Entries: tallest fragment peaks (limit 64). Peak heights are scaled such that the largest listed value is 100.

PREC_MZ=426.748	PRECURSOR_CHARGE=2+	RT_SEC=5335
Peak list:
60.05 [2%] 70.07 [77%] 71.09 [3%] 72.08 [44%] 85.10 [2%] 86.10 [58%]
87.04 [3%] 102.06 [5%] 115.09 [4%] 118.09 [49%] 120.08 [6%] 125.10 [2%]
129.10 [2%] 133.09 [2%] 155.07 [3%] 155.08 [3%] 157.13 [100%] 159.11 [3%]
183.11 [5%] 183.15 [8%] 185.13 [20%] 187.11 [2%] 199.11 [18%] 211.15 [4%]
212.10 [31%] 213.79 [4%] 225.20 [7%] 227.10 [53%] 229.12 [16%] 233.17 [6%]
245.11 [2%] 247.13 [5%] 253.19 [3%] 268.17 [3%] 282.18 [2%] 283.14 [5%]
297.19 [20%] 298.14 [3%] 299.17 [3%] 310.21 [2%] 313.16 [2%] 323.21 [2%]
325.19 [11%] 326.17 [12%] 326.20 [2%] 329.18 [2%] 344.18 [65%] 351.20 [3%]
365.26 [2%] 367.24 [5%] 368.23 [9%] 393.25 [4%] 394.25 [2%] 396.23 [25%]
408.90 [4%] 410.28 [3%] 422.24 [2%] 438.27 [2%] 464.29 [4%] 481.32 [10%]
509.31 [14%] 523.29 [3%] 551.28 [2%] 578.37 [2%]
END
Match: IPNIAPDI, probability 50% or IAGPGLPDL, probability 20%
Another sequence also explains some of the peaks.
Ion assignments (first sequence):
mz,ion
70.07,imm P
86.10,imm L/I
183.15,a2
211.15,b2
229.12,y2-18
247.13,y2
282.18,IAP internal
297.19,a3
299.17,NIA internal
325.19,b3
326.17,y3-18
344.18,y3
396.23,PNIA internal
410.28,a4
438.27,b4
481.32,a5
509.31,b5

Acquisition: The sample is from Homo sapiens. Experimental condition: strain: HAP1; material: cultured cells; extract: HLA class I immunopeptides (W6/32 immunoprecipitation). There was no protease digestion in this experiment. Acquisition details: instrument Q Exactive HF, fragmentation HCD.